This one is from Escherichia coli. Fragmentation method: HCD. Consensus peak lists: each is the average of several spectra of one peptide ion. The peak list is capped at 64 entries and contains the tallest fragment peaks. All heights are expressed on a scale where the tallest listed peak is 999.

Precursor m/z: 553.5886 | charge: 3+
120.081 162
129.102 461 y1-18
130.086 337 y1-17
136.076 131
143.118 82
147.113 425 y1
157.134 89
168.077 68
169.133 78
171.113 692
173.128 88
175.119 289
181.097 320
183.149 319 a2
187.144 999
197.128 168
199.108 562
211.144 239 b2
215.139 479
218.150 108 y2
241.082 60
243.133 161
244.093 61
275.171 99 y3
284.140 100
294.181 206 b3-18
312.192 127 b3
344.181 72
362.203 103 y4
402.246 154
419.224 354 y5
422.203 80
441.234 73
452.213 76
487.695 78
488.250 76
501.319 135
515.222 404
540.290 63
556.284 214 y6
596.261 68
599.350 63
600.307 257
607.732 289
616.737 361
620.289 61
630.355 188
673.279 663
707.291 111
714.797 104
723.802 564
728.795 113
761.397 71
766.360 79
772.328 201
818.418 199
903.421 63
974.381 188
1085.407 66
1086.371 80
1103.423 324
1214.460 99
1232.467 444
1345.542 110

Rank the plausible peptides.
- IPTLEECDVCHGSGAK (99%)

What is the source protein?
Chaperone protein DnaJ (dnaJ, P08622), residues 138 to 153.

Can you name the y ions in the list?
y1, y2, y3, y4, y5 and y6.

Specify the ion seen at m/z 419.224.
The ion at m/z 419.224 is y5, corresponding to the last 5 residues (GSGAK), charge 1+.